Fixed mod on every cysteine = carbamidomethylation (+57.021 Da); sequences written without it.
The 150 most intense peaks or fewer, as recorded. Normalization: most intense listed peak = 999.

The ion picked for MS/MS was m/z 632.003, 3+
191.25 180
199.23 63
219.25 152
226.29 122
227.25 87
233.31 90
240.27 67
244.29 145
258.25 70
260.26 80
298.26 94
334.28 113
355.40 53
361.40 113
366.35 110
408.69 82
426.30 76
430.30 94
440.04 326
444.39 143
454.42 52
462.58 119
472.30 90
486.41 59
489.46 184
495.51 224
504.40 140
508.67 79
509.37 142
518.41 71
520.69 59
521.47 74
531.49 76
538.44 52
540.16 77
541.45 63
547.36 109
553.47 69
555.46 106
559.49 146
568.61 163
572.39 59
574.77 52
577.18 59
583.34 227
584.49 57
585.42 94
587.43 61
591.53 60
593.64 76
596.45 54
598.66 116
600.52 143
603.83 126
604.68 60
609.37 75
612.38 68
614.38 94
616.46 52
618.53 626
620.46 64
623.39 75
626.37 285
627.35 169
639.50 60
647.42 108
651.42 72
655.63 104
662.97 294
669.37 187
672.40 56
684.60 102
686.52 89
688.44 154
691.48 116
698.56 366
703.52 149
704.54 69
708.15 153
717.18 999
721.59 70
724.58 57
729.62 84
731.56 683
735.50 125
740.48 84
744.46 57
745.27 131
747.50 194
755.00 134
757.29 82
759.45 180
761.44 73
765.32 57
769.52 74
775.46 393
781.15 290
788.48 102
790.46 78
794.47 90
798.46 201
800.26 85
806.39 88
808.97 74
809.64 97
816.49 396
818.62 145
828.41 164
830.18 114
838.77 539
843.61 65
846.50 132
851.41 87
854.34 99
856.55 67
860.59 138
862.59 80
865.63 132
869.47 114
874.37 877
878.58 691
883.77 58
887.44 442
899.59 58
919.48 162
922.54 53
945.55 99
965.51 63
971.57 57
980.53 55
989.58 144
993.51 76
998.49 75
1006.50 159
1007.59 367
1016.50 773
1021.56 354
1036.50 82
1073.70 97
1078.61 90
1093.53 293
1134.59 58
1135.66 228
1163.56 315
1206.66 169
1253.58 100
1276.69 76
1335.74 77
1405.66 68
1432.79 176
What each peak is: y(2) +LK = 260.26; y(3) +T = 361.40; y(4) +K = 489.46; y(5) +E = 618.53; y(6) +I = 731.56; y(6)^2+ = 366.35; y(7) +F = 878.58; y(8) +E = 1007.59; y(8)^2+ = 504.40; y(9) +A = 1078.61; y(10) +G = 1135.66; y(10)^2+ = 568.61; y(11) +A = 1206.66; y(11)^2+ = 603.83; y(12) +E = 1335.74; y(13) +P = 1432.79; y(13)^2+ = 717.18; y(14)^2+ +K = 781.15; y(15)^2+ +D = 838.77; b(2) +FA = 219.25; b(3) +D = 334.28; b(6) +KPE = 688.44; b(7) +A = 759.45; b(8) +G = 816.49; b(8)^2+ = 408.69; b(9) +A = 887.44; b(9)^2+ = 444.39; b(10) +E = 1016.50; b(10)^2+ = 508.67; b(11) +F = 1163.56; b(12) +I = 1276.69; b(13) +E = 1405.66; b(13)^2+ = 703.52; y(7)-H2O = 860.59; b(9)-H2O = 869.47; b(10)-H2O = 998.49; y(16)^3+ or b(16)^3+ = 583.34; b(16)^2+ or y(16)^2+ = 874.37; parent-H2O^3+ = 626.37
Match: FADKPEAGAEFIEKTLK (confidence 99%)
PTMs: none
Molecular formula: C87H136N20O27
Bond coverage: 14 of 16
Organism: Pogona vitticeps
Neutral mass: 1892.987 Da

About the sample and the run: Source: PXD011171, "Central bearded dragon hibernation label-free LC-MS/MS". Sample organism: Pogona vitticeps. The peptides come from proteins digested with trypsin. Data acquired on Orbitrap Fusion Lumos. Fragments were measured at unit resolution, so match them within 0.5 m/z.